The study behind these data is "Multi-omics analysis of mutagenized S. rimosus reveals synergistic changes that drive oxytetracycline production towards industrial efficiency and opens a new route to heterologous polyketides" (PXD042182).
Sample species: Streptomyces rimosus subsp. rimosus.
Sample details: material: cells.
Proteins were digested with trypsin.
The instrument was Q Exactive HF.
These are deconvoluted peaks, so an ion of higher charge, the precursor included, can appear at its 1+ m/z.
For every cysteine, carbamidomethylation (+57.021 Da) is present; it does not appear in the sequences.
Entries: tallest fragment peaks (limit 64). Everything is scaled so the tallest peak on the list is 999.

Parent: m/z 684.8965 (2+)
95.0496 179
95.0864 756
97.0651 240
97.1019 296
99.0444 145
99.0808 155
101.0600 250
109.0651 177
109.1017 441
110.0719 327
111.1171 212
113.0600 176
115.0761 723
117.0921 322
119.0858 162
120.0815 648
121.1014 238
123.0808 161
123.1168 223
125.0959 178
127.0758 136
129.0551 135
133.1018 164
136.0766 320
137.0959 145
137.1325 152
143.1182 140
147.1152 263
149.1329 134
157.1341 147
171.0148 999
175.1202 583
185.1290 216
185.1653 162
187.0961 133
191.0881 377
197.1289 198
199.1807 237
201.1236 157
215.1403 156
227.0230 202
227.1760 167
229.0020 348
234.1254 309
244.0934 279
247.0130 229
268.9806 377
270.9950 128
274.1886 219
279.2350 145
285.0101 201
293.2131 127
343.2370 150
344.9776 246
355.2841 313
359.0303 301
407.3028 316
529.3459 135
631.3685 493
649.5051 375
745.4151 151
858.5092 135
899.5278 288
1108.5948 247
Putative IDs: {"DGALLAIADALVAR": "90%"}
PTMs: none
Elemental formula: C60H105N17O19
Error: +0.9 ppm
Intensity explained: 8%
Bond coverage: 4 of 13
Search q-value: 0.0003
Source protein: Gamma-glutamyl phosphate reductase (proA3, A0ABY3ZBM5)
Location: 34-47
Stretches of unproven order: D1-A3, A6-D9, A10-A13
Fragment matches: 175.1202 = y1; 529.3459 = y5; 899.5278 = y9; 244.0934 = b3